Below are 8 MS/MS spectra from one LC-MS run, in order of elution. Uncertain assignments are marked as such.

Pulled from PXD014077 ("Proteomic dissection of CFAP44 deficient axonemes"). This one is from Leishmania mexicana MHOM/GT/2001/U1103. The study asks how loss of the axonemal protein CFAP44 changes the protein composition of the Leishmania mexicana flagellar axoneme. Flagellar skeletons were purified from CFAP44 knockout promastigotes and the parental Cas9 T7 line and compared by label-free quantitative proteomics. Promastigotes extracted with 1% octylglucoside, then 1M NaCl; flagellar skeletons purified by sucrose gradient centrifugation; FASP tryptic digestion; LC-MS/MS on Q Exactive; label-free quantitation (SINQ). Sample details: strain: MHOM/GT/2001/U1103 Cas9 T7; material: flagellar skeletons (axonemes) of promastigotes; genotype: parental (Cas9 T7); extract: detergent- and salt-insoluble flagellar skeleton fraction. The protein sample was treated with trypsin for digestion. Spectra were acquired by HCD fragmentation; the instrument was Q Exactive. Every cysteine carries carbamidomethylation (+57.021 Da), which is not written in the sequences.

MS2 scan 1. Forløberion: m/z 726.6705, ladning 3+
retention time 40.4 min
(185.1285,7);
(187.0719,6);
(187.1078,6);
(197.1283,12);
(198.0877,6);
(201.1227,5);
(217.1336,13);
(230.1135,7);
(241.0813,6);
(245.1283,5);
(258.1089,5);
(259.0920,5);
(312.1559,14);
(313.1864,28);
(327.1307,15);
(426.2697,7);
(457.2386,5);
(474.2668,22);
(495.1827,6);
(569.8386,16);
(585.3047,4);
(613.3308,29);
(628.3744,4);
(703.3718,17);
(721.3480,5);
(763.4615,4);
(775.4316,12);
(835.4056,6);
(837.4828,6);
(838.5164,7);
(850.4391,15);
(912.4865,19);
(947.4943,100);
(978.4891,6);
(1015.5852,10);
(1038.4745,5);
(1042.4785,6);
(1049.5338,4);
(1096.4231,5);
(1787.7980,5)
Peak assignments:
474.2668 y4
703.3718 y6 +TQ
850.4391 y7 +F
947.4943 y8 +P
457.2386 y4-NH3
585.3047 y5-NH3
230.1135 internal ASA
258.1089 internal EGA
Assignment: QN[+0.9840]GASAEEEGASVPFTQPTTR - 55%; else Q[+0.9840]NGASAEEEGASVPFTQPTTR - 5%

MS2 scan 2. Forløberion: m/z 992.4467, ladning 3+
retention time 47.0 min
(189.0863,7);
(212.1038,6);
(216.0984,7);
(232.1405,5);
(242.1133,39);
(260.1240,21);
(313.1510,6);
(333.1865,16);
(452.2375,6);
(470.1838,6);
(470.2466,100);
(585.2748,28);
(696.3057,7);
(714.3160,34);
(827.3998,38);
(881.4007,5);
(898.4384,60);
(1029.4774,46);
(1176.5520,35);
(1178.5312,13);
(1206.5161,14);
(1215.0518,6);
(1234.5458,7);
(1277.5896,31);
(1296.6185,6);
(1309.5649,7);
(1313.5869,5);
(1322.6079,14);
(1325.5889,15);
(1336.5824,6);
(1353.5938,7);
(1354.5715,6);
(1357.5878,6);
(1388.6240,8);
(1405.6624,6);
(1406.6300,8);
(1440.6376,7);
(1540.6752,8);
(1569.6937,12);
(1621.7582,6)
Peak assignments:
232.1405 y2 +GR
333.1865 y3 +T
470.2466 y4 +H
585.2748 y5 +D
714.3160 y6 +E
827.3998 y7 +I
898.4384 y8 +A
1029.4774 y9 +M
1176.5520 y10 +F
1277.5896 y11 +T
1405.6624 y12 +Q
1357.5878 y23 2+
189.0863 b2 +TS
260.1240 b3 +A
1206.5161 b11
1353.5938 b12 +F
452.2375 y4-H2O
696.3057 y6-H2O
881.4007 y8-NH3
1388.6240 y12-NH3
1313.5869 y22-NH3 2+
242.1133 b3-H2O
313.1510 b4-H2O
1325.5889 a12
216.0984 internal NT
Assignment: TSAANTCDRTQFSQQTFMAIEDHTGR isolated at M+2 - 95%
Protein match: EF-hand domain-containing protein (LMXM_19_0340, E9ARY6)

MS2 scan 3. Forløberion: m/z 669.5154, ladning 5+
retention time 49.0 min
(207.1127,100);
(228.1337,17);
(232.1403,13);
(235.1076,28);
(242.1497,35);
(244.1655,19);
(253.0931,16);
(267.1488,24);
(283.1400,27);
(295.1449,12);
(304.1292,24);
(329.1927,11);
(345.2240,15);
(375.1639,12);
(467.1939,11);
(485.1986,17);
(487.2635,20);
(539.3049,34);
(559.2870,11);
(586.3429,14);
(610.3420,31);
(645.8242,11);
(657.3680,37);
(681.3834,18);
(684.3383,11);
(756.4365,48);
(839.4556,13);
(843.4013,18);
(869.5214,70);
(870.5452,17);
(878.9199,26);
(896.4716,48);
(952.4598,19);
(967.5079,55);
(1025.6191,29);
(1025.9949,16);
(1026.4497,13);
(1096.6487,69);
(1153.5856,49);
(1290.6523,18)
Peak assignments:
232.1403 y2 +GR
345.2240 y3 +L
539.3049 y5 +GH
610.3420 y6 +A
681.3834 y7 +A
839.4556 y9 +GT
896.4716 y10 +G
967.5079 y11 +A
1153.5856 y12 +W
1290.6523 y13 +H
645.8242 y13 2+
843.4013 y17 2+
878.9199 y18 2+ +A
952.4598 y19 2+ +F
1025.9949 y20 2+ +F
684.3383 y20 3+
235.1076 b2 +SF
304.1292 b3-H2O
375.1639 b4-H2O
207.1127 a2
228.1337 internal GGL
267.1488 internal FF-CO
283.1400 internal PGQ
295.1449 internal FF
485.1986 internal PGQSD
Assignment: SFSASTPGQSDGGLFFANSGHHWAGGTAAGHLGR isolated at M+1 - 90%
Protein match: BRCT domain-containing protein (LMXM_17_0410, E9AR10)

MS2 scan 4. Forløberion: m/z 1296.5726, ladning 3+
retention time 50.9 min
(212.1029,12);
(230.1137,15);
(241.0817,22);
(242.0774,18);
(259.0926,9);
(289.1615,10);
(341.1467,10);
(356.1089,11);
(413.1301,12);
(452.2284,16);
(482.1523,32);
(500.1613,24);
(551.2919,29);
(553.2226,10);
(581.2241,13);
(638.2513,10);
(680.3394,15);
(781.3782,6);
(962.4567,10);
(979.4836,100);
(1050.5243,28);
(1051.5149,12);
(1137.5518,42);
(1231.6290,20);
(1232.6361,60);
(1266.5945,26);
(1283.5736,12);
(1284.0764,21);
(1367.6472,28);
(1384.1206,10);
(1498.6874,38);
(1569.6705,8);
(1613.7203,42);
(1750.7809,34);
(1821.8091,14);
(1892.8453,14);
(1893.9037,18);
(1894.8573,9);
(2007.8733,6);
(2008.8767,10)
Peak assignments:
289.1615 y2 +NR
452.2284 y3 +Y
551.2919 y4 +V
680.3394 y5 +E
781.3782 y6 +T
979.4836 y8 +PT
1050.5243 y9 +A
1137.5518 y10 +S
1266.5945 y11 +E
1367.6472 y12 +T
1498.6874 y13 +M
1613.7203 y14 +D
1750.7809 y15 +H
1821.8091 y16 +A
1892.8453 y17 +A
2007.8733 y18 +D
1283.5736 y24 2+
259.0926 b2 +EE
962.4567 y8-NH3
241.0817 b2-H2O
356.1089 b3-H2O
413.1301 b4-H2O
500.1613 b5-H2O
212.1029 internal TQ-H2O
230.1137 internal TQ
1284.0764 y24 2+ 13C
2008.8767 y18 13C
Assignment: EEDGSVGATQM[+15.9949]SIGLTDTADAAHDMTESAPTTEVYNR isolated at M+1 - 98%
Protein match: Flagellar attachment zone protein 1 conserved domain-containing protein (LMXM_26_1960, E9AYH6)

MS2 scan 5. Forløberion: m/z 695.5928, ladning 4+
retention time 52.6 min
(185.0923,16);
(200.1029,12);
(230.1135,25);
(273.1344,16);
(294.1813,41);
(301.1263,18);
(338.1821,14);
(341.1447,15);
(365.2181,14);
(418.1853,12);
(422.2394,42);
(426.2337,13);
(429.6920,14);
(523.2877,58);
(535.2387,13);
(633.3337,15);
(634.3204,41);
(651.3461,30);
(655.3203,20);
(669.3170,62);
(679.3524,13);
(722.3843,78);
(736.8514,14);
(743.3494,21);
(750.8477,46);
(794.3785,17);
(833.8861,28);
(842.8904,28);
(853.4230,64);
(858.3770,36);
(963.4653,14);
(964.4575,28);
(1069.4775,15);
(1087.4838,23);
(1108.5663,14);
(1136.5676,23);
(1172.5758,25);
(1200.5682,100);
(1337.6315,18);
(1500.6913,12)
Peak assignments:
294.1813 y2 +FK
365.2181 y3 +A
422.2394 y4 +G
523.2877 y5 +T
651.3461 y6 +Q
722.3843 y7 +A
853.4230 y8 +M
418.1853 b3 +M[+15.9949]NR
743.3494 b6 +PLD
858.3770 b7 +D
429.6920 b7 2+
1087.4838 b10 +AAS
1200.5682 b11 +L
1337.6315 b12 +H
669.3170 b12 2+
1500.6913 b13 +Y
750.8477 b13 2+
842.8904 b15 2+ +PS
963.4653 b17 2+ +IQ
633.3337 y6-H2O
634.3204 y6-NH3
964.4575 y9-NH3
1172.5758 y22-NH3 2+
679.3524 b6-CH4SO
794.3785 b7-CH4SO
1069.4775 b10-H2O
535.2387 b10-H2O 2+
1136.5676 b11-CH4SO
833.8861 b15-H2O 2+
185.0923 internal PS
200.1029 internal AQ
230.1135 internal QT
338.1821 internal SLH
426.2337 internal PSIQ
Assignment: M[+15.9949]NRPLDDAASLHYPSIQMAQTGAFK isolated at M+1 - 99%
Protein match: MORN repeat-containing protein (LMXM_03_0970, E9AJY1)

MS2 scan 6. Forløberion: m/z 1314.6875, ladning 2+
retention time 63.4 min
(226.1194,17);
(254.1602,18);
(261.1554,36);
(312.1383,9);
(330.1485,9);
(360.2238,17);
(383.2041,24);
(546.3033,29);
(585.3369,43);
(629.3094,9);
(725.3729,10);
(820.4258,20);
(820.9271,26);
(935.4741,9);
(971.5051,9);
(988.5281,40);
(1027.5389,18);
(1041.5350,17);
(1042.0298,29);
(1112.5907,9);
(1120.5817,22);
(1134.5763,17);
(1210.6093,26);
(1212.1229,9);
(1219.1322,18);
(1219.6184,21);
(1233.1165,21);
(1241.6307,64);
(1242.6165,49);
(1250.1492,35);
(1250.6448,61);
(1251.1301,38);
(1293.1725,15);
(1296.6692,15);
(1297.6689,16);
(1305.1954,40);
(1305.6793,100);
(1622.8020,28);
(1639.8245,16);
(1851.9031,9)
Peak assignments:
261.1554 y2 +NK
360.2238 y3 +V
546.3033 y4 +W
988.5281 y8
254.1602 b2 +RP
383.2041 b3 +E
725.3729 b6 +RGE
820.4258 b16 2+
1041.5350 b20 2+
1134.5763 b21 2+ +W
971.5051 y8-NH3
935.4741 b9-NH3
1622.8020 b16-NH3
1305.6793 precursor-NH3 2+
312.1383 internal PMT-H2O
330.1485 internal PMT
629.3094 internal PMTLW
820.9271 b16 2+ 13C
1042.0298 b20 2+ 13C
Assignment: RPERGEGGILASVTSEPMTLWVNK isolated at M+1 - 90%
Protein match: Uncharacterized protein (LMXM_32_2240, E9B463)

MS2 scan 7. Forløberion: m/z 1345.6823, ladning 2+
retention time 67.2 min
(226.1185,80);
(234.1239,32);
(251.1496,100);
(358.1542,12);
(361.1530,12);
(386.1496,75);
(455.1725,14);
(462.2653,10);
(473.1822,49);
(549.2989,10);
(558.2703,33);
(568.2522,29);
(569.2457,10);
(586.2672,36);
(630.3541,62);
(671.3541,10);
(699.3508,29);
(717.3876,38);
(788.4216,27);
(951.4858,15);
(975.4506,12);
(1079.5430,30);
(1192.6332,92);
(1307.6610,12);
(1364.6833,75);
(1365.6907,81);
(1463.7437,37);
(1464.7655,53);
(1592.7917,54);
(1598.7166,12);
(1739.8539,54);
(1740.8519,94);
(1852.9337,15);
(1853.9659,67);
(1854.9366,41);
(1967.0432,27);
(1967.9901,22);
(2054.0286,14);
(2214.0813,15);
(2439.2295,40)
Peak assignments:
462.2653 y4
630.3541 y6 +PA
717.3876 y7 +S
788.4216 y8 +A
951.4858 y9 +Y
1079.5430 y10 +Q
1192.6332 y11 +L
1307.6610 y12 +D
1364.6833 y13 +G
1463.7437 y14 +V
1592.7917 y15 +E
1739.8539 y16 +F
1852.9337 y17 +L
251.1496 b2 +LH
226.1185 internal PQ
361.1530 internal CSL
386.1496 internal PQC
473.1822 internal PQCS
586.2672 internal PQCSL
699.3508 internal PQCSLL
1365.6907 y13 13C
1740.8519 y16 13C
Assignment: LHPQCSLLFEVGDLQYASPATVSR isolated at M+2 - 99%
Protein match: Dynein heavy chain (LMXM_33_3880, E9B5I1)

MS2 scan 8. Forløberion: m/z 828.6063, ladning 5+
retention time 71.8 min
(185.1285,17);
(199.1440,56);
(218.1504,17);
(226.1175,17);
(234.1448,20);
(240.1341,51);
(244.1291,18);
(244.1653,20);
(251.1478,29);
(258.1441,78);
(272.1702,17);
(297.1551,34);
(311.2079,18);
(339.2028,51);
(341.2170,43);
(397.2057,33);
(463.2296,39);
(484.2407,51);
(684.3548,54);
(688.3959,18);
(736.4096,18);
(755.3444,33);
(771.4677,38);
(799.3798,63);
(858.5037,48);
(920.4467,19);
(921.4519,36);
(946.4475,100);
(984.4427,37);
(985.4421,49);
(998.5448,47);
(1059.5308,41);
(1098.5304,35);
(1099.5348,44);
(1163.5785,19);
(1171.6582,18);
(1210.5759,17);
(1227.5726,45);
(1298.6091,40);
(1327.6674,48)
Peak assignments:
234.1448 y2 +SK
397.2057 y3 +Y
484.2407 y4 +S
684.3548 y6 +SI
799.3798 y7 +D
946.4475 y8 +F
1059.5308 y9 +I
199.1440 b2 +VV
339.2028 b4-H2O
1099.5348 b20-H2O 2+
240.1341 internal VSA-H2O
258.1441 internal VSA
463.2296 internal HPVE
Assignment: VVSALN[+0.9840]DDIYEHSHPVEVPIHDPGDITQIFDSISYSK isolated at M+1 - 30%; else VVSALNDDIYEHSHPVEVPIHDPGDITQIFDSISYSK isolated at M+2 - 20%; else VVSALNDDIYEHSHPVEVPIHDPGDITQ[+0.9840]IFDSISYSK isolated at M+1 - 5%
The extra dalton could be deamidation or an isotope peak.